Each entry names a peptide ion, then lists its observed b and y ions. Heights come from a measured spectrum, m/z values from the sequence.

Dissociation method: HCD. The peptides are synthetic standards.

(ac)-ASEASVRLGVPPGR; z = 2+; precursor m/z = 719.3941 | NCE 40
426.25[100] = y4
175.12[57] = y1
1012.54[47] = b10
330.13[40] = b3
554.83[38] = y11 2+
695.42[34] = y7
401.17[32] = b4
582.34[31] = y6
913.47[28] = b9
201.09[20] = b2
329.19[17] = y3
743.37[15] = b7
488.20[12] = b5
1263.67[8] = b13
525.31[7] = y5
232.14[6] = y2
475.80[5] = y9 2+
519.31[3] = y10 2+
587.27[3] = b6
619.35[3] = y12 2+
662.87[3] = y13 2+
1109.59[3] = b11
372.19[2] = b7 2+
856.45[2] = b8

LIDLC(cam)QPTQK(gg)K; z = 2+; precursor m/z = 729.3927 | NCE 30
715.41[100] = y5
342.20[55] = b3
1231.61[49] = y9
1003.50[47] = y7
227.18[20] = b2
389.25[17] = y2
1116.58[15] = y8
843.47[14] = y6
502.25[11] = y7 2+
147.11[10] = y1
455.29[9] = b4
616.31[8] = y9 2+
618.36[7] = y4
517.31[6] = y3
743.38[5] = b6
615.32[4] = b5

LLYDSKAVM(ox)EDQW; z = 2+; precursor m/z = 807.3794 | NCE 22
705.33[100] = b12 2+
227.18[83] = b2
890.50[57] = b8
205.10[53] = y1
1281.60[49] = b11
1387.58[48] = y11
694.30[43] = y11 2+
333.16[38] = y2
1037.53[34] = b9
1409.66[32] = b12
724.26[30] = y5
641.31[28] = b11 2+
1224.52[26] = y10
1109.49[20] = y9
505.27[19] = b4
1166.58[19] = b10
791.43[17] = b7
720.39[16] = b6
390.24[15] = b3
577.23[14] = y4
448.18[12] = y3
750.84[11] = y12 2+
894.37[9] = y7
583.79[5] = b10 2+

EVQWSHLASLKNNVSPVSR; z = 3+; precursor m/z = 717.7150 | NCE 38
545.30[100] = y5
872.46[70] = y8
458.27[52] = y4
758.42[46] = y7
644.37[36] = y6
1271.71[27] = y12
1000.55[25] = y9
175.12[21] = y1
357.18[17] = b3
1200.67[17] = y11
229.12[9] = b2
761.43[9] = y14 2+
804.94[9] = y15 2+
951.47[9] = b8
880.43[8] = b7
1113.64[8] = y10
1384.79[8] = y13
262.15[7] = y2
767.35[7] = b6
500.78[6] = y9 2+
692.90[6] = y13 2+
897.98[5] = y16 2+
636.36[4] = y12 2+
1038.50[4] = b9
361.22[2] = y3
557.32[2] = y10 2+
600.84[2] = y11 2+
697.36[2] = b12 2+
1151.58[2] = b10
229.64[1] = y4 2+

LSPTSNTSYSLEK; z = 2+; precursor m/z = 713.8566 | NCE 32
613.80[100] = y11 2+
1028.49[52] = y9
1129.54[38] = y10
1226.59[23] = y11
941.46[16] = y8
726.37[15] = y6
827.41[14] = y7
201.12[10] = b2
476.27[10] = y4
147.11[8] = y1
657.31[8] = y12 2+
639.33[7] = y5
276.16[6] = y2
389.24[5] = y3
1313.62[2] = y12
565.27[1] = y10 2+

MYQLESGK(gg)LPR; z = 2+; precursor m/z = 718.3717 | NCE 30
900.49[100] = y7
1013.57[88] = y8
771.45[81] = y6
423.17[60] = b3
684.42[36] = y5
272.17[33] = y2
1141.63[30] = y9
295.11[22] = b2
385.26[15] = y3
536.25[9] = b4
627.39[6] = y4
175.12[5] = y1
571.32[5] = y9 2+
652.85[5] = y10 2+
665.30[5] = b5
1304.70[5] = y10
386.23[2] = y6 2+
752.33[2] = b6
1051.49[2] = b8

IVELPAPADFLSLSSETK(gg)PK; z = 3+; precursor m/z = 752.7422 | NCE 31
342.20[100] = b3
213.16[81] = b2
817.43[66] = y14 2+
901.47[66] = y16 2+
890.46[58] = y7
1090.57[54] = y9
244.17[34] = y2
803.43[27] = y6
1003.54[22] = y8
1203.66[17] = y10
587.35[16] = y4
455.29[15] = b4
1350.73[12] = y11
486.30[11] = y3
958.01[11] = y17 2+
716.39[10] = y5
1633.84[10] = y14
852.94[7] = y15 2+
906.49[7] = b9
1053.56[6] = b10
1465.75[6] = y12
623.38[5] = b6
1536.79[4] = y13
147.11[3] = y1
445.73[2] = y7 2+
733.38[2] = y12 2+
1055.56[2] = b19 2+
791.47[1] = b8
1253.68[1] = b12
1704.88[1] = y15